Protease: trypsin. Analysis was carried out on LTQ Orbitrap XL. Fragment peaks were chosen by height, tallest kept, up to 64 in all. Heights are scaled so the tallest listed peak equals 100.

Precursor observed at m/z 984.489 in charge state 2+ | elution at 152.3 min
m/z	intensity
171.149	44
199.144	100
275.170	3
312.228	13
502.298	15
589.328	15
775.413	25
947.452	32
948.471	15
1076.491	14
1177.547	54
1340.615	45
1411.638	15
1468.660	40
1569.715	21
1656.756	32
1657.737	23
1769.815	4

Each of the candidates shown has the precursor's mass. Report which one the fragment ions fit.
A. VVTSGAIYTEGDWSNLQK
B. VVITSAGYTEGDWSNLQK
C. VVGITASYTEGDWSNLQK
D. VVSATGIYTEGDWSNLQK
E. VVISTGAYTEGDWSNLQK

E, that is, VVISTGAYTEGDWSNLQK. A count of matched b and y ions gives 10 for A, 13 for B, 10 for C, 10 for D and 15 for E.

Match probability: 99%
Assignments: {"275.17": "y2", "502.30": "y4", "589.33": "y5", "775.41": "y6", "947.45": "y8", "1076.49": "y9", "1177.55": "y10", "1340.62": "y11", "1411.64": "y12", "1468.66": "y13", "1569.72": "y14", "1656.76": "y15", "1769.82": "y16", "199.14": "b2", "312.23": "b3", "171.15": "a2"}